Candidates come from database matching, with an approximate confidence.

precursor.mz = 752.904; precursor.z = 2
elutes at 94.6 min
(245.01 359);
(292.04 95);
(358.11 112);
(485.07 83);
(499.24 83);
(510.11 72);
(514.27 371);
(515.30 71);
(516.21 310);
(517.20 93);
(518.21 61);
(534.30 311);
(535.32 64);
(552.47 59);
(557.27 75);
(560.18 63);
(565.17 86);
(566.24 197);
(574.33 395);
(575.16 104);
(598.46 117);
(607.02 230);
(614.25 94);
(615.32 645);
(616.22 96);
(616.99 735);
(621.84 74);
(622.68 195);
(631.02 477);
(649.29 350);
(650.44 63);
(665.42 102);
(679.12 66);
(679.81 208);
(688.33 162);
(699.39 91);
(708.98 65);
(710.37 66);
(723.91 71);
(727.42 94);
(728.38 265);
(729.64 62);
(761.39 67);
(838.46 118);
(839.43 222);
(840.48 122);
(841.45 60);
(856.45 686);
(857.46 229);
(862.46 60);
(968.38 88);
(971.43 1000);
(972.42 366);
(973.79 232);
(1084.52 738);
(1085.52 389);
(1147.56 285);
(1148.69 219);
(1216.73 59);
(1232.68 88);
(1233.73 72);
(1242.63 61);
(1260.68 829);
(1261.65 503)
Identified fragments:
245.01	y2 +PE
358.11	y3 +L
514.27	y4 +R
615.32	y5 +T
728.38	y6 +L
856.45	y7 +Q
971.43	y8 +D
1084.52	y9 +L
607.02	y10²⁺ +K
688.33	y11²⁺ +Y
534.30	b4
649.29	b5 +D
1147.56	b9
574.33	b9²⁺
1260.68	b10 +L
631.02	b10²⁺
710.37	y6-H2O
838.46	y7-H2O
839.43	y7-NH3
516.21	b4-H2O
1242.63	b10-H2O
862.46	a7
1232.68	a10
515.30	y4 M+1
535.32	b4 M+1
616.22	y5 M+1
650.44	b5 M+1
840.48	y7-NH3 M+1
857.46	y7 M+1
972.42	y8 M+1
1085.52	y9 M+1
1148.69	b9 M+1
1261.65	b10 M+1
Proposed peptide: (ac)-SYKLDQLTRLPE
P(correct): 0.99
PTMs: acetylation on the N-terminus
Molecular formula: C67H109N17O22
Share of listed intensity explained: 74%
Bond coverage: 10 of 11
Source protein: Uncharacterized protein C622.14 (SPCC622.14, O94601)
Precursor neutral mass: 1503.793 Da
Order not shown by the fragments: P11-E12

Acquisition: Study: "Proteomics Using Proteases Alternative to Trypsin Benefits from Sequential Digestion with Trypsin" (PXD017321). This sample is of Schizosaccharomyces pombe OY26 origin. The sample: strain: oy26; material: whole cell lysate; extract: in-gel digest with GluC. Protein cleavage by Glu-C. These are CID spectra acquired on LTQ Orbitrap Elite. Fragment tolerance: 0.5 m/z.